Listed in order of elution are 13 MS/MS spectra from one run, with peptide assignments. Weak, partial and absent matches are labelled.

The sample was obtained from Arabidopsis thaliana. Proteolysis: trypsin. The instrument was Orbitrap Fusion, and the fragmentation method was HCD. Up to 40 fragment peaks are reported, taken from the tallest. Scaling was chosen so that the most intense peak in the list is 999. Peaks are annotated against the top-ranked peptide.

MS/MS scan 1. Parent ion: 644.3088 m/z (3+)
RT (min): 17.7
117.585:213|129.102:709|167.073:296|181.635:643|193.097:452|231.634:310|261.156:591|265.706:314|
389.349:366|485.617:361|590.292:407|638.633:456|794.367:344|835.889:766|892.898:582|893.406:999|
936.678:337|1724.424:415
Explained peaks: none
Best candidate: no reliable match

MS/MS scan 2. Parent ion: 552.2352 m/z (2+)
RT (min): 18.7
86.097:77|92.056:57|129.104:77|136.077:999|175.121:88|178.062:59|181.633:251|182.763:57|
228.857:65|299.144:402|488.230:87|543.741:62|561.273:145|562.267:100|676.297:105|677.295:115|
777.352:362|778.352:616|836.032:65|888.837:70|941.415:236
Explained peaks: none
Best candidate: unknown

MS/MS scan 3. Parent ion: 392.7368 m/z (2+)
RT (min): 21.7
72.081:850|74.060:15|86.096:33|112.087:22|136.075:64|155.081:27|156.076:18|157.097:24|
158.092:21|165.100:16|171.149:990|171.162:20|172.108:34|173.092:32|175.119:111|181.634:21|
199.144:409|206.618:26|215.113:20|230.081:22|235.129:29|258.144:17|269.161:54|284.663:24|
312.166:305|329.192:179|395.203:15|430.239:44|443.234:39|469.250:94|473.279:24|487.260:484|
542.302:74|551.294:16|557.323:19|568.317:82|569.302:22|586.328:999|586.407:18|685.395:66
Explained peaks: 72.08: imm V, 112.09: imm R-NH3, 158.09: y1-NH3, 171.15: a2, 175.12: y1, 199.14: b2, 235.13: y4-H2O 2+, 284.66: y5-H2O 2+, 469.25: y4-H2O, 487.26: y4, 568.32: y5-H2O, 569.30: y5-NH3, 586.33: y5, 685.40: y6
Best candidate: VVVPQSR
Confidence in the match: leaning, 75%

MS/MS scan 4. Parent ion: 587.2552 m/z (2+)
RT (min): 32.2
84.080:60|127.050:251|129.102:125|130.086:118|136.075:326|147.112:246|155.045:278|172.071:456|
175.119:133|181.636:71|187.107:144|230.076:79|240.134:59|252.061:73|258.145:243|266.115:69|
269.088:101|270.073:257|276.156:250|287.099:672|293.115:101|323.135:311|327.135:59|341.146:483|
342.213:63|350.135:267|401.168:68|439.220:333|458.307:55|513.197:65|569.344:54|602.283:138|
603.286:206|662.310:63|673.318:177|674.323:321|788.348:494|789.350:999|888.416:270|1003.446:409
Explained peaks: none
Best candidate: not identified

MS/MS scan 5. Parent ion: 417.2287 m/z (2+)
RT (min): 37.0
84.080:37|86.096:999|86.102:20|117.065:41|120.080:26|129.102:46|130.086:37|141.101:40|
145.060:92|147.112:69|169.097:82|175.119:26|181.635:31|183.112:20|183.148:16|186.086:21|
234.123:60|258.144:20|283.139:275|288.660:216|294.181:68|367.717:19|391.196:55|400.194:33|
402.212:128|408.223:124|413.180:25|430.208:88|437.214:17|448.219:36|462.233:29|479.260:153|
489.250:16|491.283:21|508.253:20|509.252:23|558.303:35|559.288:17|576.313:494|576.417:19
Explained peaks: 84.08: imm K-NH3, 86.10: imm L/I, 117.07: a2, 120.08: imm F, 129.10: y1-H2O, 130.09: y1-NH3, 141.10: int. PA-CO, 145.06: b2, 147.11: y1, 169.10: int. PA, 186.09: int. AN, 258.14: b3, 283.14: int. PAN, 288.66: y5 2+, 294.18: y2, 391.20: y3-NH3, 408.22: y3, 430.21: int. PANF, 462.23: y4-NH3, 479.26: y4, 559.29: y5-NH3, 576.31: y5
Best candidate: SGLPANFK
Confidence in the match: fairly confident, 95%
PTMs: none
Explained intensity: 84%

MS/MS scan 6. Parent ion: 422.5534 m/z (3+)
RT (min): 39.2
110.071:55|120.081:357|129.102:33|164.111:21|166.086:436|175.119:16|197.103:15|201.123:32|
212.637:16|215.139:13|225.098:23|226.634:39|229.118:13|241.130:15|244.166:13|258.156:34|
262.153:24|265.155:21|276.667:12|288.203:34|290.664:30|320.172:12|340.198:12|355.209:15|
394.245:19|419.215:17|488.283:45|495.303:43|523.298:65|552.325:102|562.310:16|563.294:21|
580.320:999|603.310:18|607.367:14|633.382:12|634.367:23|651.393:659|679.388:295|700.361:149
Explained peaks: 110.07: imm H, 175.12: y1, 201.12: a2, 229.12: b2, 288.20: y2, 419.22: y7 2+, 488.28: y4, 603.31: y5, 700.36: y6
Best candidate: VELSHPDAELR
Confidence in the match: fairly confident, 90%
PTMs: none
Explained intensity: 10%

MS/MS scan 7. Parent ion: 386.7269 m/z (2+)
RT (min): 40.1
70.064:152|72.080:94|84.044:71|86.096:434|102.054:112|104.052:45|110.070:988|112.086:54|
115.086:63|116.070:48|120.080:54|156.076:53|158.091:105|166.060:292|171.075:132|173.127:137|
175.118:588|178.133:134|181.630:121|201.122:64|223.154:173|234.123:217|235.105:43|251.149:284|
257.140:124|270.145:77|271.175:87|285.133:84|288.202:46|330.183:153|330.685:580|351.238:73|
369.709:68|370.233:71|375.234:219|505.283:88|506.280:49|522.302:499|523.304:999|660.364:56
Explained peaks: none
Best candidate: unknown

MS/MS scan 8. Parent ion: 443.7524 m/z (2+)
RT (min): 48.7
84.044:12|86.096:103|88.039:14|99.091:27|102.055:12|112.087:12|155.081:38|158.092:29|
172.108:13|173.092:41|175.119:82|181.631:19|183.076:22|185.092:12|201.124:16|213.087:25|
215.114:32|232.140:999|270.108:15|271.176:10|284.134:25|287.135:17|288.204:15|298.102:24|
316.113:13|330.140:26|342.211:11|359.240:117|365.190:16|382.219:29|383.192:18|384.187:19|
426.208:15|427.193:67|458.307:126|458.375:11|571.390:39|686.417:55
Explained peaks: 84.04: imm E-H2O, 86.10: imm L/I, 88.04: imm D, 102.06: imm E, 112.09: imm R-NH3, 158.09: y1-NH3, 173.09: a2, 175.12: y1, 183.08: b2-H2O, 215.11: y2-NH3, 232.14: y2, 458.31: y4, 686.42: y6
Best candidate: AELDIIGR
Confidence in the match: tentative, 50%
Lower-ranked matches: EAVELLGR [doubtful, 10%]
The evidence is split between these peptides.

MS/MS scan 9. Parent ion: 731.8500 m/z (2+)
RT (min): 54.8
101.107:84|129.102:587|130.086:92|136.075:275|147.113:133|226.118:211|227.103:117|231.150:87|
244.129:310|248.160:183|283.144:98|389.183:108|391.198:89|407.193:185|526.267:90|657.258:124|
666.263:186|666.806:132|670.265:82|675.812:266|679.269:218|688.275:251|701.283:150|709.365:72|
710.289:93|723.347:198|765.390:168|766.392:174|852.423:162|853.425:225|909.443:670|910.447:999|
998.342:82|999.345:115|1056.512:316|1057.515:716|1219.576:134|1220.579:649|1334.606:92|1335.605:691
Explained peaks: none
Best candidate: unknown

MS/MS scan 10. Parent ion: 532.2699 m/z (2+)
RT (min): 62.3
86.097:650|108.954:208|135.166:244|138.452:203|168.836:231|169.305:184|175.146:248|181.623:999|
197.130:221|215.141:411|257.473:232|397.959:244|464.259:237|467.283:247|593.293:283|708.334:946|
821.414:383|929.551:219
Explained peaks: 86.10: imm L/I, 215.14: a2, 464.26: y4, 593.29: y5, 708.33: y6, 821.41: y7
Best candidate: ELLDEMSVK
Confidence in the match: fairly confident, 90%
PTMs: none
Explained intensity: 46%

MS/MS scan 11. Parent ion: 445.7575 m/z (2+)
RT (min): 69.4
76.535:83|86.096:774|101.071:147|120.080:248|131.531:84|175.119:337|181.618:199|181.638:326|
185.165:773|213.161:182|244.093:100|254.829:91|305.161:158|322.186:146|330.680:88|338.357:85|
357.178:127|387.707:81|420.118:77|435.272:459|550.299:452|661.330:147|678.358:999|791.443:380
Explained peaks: 86.10: imm L/I, 101.07: imm Q, 120.08: imm F, 175.12: y1, 185.17: a2, 213.16: b2, 244.09: int. QD, 305.16: y2-NH3, 322.19: y2, 330.68: y5-H2O 2+, 357.18: int. LQD, 387.71: y6-NH3 2+, 435.27: y3, 550.30: y4, 661.33: y5-NH3, 678.36: y5, 791.44: y6
Best candidate: VLQDLFR
Confidence in the match: confident, 99%
PTMs: none
Explained intensity: 86%

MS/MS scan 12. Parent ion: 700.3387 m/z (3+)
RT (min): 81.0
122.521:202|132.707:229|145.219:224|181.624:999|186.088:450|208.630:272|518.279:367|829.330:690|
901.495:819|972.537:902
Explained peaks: 186.09: b2, 518.28: y4, 901.50: y8, 972.54: y9
Best candidate: ANPEADDATEIAGNIVYHAK
Confidence in the match: tentative, 60%

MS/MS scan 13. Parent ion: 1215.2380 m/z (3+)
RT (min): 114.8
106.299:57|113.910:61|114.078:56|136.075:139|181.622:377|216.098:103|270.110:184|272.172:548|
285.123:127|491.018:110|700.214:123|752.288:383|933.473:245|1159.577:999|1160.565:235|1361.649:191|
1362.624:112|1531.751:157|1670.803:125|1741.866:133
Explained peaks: none
Best candidate: unassigned